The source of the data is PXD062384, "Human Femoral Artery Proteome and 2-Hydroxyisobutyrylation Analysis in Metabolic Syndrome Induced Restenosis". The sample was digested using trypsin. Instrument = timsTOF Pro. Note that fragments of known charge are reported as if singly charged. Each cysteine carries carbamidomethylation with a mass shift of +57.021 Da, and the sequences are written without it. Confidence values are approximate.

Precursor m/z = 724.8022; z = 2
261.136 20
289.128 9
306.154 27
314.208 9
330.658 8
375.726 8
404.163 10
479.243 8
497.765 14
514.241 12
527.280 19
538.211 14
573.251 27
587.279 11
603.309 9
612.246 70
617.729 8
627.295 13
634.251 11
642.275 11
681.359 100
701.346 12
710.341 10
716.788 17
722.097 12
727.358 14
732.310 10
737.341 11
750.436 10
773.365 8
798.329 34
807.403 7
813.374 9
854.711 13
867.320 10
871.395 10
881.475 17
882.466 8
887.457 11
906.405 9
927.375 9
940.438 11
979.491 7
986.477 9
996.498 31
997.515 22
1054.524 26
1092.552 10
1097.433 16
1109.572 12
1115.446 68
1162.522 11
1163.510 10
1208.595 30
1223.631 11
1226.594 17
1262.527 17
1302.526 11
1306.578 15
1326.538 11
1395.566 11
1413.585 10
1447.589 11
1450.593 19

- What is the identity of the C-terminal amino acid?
  The residue is lysine (K).

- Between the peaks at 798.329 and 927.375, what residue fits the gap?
  The peaks are 129.046 apart, matching glutamate (E) with residue mass 129.043.

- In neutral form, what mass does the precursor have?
  1447.590 Da, i.e. (m/z − 1.00728) × 2.

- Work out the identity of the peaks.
  612.246 (y5), 1115.446 (y9), 798.329 (y6), 306.154 (a2), 1262.527 (y10), 1097.433 (y9-18), 927.375 (y7)

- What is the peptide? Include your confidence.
  WFSTEWSMCSK
Assignment confidence: 0.99
Alternative assignments: none found

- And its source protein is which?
  Thrombospondin type-1 domain-containing protein 4 (THSD4, Q6ZMP0), residues 916 to 926.

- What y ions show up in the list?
  y5, y6, y7, y9 and y10.